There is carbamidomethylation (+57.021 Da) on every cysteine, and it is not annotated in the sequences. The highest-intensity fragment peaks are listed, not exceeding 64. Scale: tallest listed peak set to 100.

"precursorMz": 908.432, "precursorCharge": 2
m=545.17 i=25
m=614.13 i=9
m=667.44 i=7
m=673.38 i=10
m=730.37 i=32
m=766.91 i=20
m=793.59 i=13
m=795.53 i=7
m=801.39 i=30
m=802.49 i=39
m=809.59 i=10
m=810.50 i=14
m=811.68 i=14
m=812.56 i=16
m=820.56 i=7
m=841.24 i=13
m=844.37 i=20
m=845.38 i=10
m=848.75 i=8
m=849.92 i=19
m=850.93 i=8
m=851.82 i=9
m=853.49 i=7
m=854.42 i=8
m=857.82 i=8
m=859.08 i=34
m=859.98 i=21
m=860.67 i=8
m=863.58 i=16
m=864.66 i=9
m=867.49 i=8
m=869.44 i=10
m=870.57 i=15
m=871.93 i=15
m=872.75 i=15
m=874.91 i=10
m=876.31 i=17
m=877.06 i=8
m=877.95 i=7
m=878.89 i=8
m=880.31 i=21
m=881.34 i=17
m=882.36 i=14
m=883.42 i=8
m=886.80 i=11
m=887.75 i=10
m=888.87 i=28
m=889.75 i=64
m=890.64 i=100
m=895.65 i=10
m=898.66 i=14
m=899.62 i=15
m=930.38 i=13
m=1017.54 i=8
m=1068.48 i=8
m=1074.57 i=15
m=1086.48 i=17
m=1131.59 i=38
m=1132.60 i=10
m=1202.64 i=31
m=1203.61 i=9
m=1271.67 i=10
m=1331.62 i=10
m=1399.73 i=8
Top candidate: VLAGGSEAGGSEAGGAGAGAGGR
Confidence: firm
Mods: none
Formula: C71H118N26O30
Share of listed intensity explained: 38%
Bond coverage: 14 of 22
Species: Chlamydomonas reinhardtii
What each peak is:
ion	m/z
y7	545.17
y9	673.38
y10	730.37
y11	801.39
y12	930.38
y13	1017.54
y14	1074.57
y15	1131.59
y16	1202.64
y17	1331.62
y20++	766.91
y21++	802.49
y22++	859.08
b7	614.13
b13	1086.48
b16	1271.67
b18	1399.73
b8-H2O	667.44
b13-H2O	1068.48
precursor-H2O++	899.62
y15 13C	1132.60
y16 13C	1203.61

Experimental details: Material from Chlamydomonas reinhardtii was analysed. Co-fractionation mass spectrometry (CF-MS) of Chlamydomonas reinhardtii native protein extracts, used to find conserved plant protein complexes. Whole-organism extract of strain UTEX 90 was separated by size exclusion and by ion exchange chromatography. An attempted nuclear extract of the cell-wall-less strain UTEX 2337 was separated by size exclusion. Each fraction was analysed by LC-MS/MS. The sample: run type: fraction series; material: whole cells; fraction: 50. The digest was prepared with trypsin. Fragmentation = CID. Fragment tolerance: 0.5 m/z.